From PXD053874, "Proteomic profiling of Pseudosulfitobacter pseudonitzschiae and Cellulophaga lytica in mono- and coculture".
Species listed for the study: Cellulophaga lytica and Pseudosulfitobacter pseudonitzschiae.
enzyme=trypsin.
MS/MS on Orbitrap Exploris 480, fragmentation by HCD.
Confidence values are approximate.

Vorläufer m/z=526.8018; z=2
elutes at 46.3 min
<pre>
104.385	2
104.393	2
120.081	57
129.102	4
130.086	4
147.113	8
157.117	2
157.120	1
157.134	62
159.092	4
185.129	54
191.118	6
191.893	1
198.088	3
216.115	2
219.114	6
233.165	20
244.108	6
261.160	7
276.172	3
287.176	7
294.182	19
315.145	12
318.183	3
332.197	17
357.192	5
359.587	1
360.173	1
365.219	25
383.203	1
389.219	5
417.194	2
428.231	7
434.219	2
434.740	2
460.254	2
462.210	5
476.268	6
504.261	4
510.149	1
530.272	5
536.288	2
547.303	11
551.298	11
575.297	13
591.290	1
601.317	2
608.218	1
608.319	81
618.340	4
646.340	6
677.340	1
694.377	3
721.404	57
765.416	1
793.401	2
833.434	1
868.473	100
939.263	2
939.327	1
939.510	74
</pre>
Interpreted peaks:
- 868.47: y7
- 608.32: y5
- 939.51: y8
- 157.13: a2
- 721.40: y6
- 120.08: imm F
- 185.13: b2
- 365.22: y3
- 233.17: int. FL-CO
- 294.18: y2
- 332.20: b3
- 315.15: int. GWA
- 551.30: y4
- 147.11: y1
- 428.23: int. LGWA
- 261.16: int. FL
- 191.12: int. AF-CO
- 244.11: int. GW
- 219.11: int. AF
- 462.21: int. GWAF
- 357.19: int. LGW
- 389.22: int. AFLG
- 129.10: y1-H2O
- 130.09: y1-NH3
- 159.09: imm W
- 504.26: int. FLGW
- 276.17: y2-H2O
- 318.18: int. FLG
- 434.74: y7++
- 216.12: int. GW-CO
- 591.29: y5-NH3
Proposed peptides:
- IAFLGWAFK, probability 99%
Mods: none
Formula: C55H77N11O10
Theoretical neutral mass: 1051.5855 Da
Matched intensity: 88%
Cleavages seen: 8 of 8
Protein match: UDP-glucose 6-dehydrogenase (Celly_1354, F0RHE0)
Position in protein: 332-340
Organism: Cellulophaga lytica
Neutral mass: 1051.589 Da